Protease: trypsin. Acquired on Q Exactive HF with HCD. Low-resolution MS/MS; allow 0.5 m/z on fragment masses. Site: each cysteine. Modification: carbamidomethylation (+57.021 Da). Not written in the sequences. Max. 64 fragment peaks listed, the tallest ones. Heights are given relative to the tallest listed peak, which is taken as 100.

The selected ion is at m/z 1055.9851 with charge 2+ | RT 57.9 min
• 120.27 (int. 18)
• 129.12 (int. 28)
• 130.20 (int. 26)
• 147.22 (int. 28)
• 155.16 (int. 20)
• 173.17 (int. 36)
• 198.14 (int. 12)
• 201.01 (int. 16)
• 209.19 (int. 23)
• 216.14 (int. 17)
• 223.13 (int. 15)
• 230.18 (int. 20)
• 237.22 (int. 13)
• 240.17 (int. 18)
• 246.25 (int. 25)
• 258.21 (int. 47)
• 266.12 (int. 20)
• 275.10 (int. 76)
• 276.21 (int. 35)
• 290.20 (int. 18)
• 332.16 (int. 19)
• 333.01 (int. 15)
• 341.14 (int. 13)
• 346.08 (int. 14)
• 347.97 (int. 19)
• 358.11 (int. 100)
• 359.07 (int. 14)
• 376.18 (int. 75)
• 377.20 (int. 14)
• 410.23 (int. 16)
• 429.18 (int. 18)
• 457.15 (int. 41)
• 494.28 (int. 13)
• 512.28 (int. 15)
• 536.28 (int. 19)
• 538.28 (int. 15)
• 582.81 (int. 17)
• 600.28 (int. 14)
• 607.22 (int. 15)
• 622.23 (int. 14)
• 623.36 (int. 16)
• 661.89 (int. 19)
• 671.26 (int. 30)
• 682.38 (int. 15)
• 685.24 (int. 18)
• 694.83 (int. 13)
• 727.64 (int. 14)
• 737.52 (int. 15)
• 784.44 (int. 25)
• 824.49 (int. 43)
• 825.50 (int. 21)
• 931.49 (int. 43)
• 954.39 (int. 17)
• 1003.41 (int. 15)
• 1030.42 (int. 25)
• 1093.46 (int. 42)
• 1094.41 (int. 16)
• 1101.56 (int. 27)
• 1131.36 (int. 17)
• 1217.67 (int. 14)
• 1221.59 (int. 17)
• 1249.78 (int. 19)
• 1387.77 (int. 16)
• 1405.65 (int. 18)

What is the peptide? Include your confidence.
{"CNTVFGSQHQMDVAFLEK": "confident"}

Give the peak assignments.
b3-H2O = 358.11; b2 = 275.10; b3 = 376.18; y2-H2O or b2-NH3 = 258.21; b4-H2O = 457.15; y2 = 276.21; y1 = 147.22; y1-H2O = 129.12; y4 = 536.28; imm F = 120.27; b12 = 1405.65; y10 = 1217.67; b5 = 622.23; b3 isotope = 377.20

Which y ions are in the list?
y1, y2, y4 and y10.

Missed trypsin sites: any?
The peptide contains none.

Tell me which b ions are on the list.
b2, b3, b5 and b12.